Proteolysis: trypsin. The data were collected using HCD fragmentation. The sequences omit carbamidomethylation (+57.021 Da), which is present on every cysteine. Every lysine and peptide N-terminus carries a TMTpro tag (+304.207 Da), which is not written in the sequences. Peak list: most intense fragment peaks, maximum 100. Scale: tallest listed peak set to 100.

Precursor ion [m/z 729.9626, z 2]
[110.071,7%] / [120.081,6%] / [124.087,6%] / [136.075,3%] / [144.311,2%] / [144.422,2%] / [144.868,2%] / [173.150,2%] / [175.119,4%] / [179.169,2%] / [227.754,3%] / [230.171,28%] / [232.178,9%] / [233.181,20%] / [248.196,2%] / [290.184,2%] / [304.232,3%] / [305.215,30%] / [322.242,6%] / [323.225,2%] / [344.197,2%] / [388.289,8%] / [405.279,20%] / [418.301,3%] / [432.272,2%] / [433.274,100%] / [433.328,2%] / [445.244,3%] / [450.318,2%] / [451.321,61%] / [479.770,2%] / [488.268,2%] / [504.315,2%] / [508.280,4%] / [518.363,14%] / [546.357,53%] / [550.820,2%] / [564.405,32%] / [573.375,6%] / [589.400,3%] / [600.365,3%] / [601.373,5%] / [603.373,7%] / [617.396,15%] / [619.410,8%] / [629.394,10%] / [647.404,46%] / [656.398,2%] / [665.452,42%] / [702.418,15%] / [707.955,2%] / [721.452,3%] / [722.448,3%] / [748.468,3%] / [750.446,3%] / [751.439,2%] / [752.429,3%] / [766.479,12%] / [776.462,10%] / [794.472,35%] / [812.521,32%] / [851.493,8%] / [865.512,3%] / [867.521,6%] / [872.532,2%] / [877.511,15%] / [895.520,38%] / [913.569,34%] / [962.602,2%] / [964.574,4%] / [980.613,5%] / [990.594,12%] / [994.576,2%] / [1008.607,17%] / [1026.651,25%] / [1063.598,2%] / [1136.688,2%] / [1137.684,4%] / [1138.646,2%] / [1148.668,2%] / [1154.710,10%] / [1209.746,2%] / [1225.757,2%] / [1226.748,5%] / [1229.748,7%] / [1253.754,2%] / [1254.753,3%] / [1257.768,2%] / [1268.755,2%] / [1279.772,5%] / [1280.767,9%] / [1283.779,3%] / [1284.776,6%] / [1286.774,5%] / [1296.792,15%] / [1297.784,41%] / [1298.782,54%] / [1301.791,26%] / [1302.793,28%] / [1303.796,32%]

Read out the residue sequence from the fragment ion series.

The precursor, m/z 729.9626 with charge state 2+, has neutral mass 1457.911 Da.

From a start of water plus a proton (19.018), the y ions read from the C-terminal end:
y1 451.321: +432.303 = K(+304.21)
y2 564.405: +113.084 = L/I
y3 665.452: +101.047 = T
y4 812.521: +147.069 = F
y5 913.569: +101.048 = T
y6 1026.651: +113.082 = L/I
From the last y ion up to MH+: 432.27 = Q with the terminal +304.21

Series: b; read from: N-terminus; start: a proton (1.007):
b1 433.274: +432.267 = Q with the terminal +304.21
b2 546.357: +113.083 = L/I
b3 647.404: +101.047 = T
b4 794.472: +147.068 = F
b5 895.520: +101.048 = T
b6 1008.607: +113.087 = L/I
Spacing between the final b ion and MH+ minus water: 432.30 = K(+304.21)

Match: QLTFTLK, calculated mass 1457.910 Da. Telling L from I takes more than these masses.

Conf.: high, 99%
Matched peaks: 451.321 is y1 | 564.405 is y2 | 665.452 is y3 | 812.521 is y4 | 913.569 is y5 | 1026.651 is y6 | 433.274 is b1 | 546.357 is b2 | 647.404 is b3 | 794.472 is b4 | 895.520 is b5 | 1008.607 is b6 | 629.394 is b3-H2O | 776.462 is b4-H2O | 877.511 is b5-H2O | 990.594 is b6-H2O | 405.279 is a1 | 518.363 is a2 | 619.410 is a3 | 766.479 is a4 | 867.521 is a5 | 980.613 is a6 | 721.452 is p-NH3++ | 120.081 is imm F | 305.215 is tag ion